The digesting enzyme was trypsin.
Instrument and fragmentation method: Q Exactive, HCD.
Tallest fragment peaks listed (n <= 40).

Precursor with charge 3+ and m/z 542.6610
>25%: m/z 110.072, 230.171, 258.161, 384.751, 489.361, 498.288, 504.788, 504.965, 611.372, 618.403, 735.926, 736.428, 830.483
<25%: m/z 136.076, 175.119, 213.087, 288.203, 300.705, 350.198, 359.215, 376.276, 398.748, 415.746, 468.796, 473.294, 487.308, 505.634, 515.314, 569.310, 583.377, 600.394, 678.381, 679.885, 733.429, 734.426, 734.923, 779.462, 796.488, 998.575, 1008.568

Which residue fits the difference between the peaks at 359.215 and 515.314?
The separation is 156.099, consistent with arginine (R) at residue mass 156.101.

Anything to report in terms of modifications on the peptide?
Yes, the peptide is modified: a TMT 6/10/11-plex tag on the N-terminus, deamidation on Q1 and a TMT 6/10/11-plex tag on K9.

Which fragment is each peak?
y2 (489.361), y3 (618.403), y4 (733.429), y5 (830.483), y5 2+ (415.746), y7 (998.575), b1 (359.215), b2 (515.314), b2 2+ (258.161), b5 (796.488), b5 2+ (398.748), b7 (1008.568), b7 2+ (504.788), b8 2+ (569.310), y3-H2O (600.394), b2-NH3 (498.288), b3-NH3 (611.372), b5-NH3 (779.462), internal PD (213.087), internal EK[TMT6plex] (487.308), whole tag (230.171)

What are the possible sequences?
[TMT6plex]-Q[Deamidated]RLPAPDEK[TMT6plex]I
How sure: high, 99%

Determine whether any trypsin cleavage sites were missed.
The count is 2, after R2 and K9.

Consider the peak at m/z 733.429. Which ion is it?
Identity of m/z 733.429: y4 - the last 4 residues (DEKI), charge 1+.

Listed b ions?
b1, b2, b5, b7 and b8.

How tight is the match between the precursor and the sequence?
With a calculated m/z of 542.6591, the error comes to +3.5 ppm.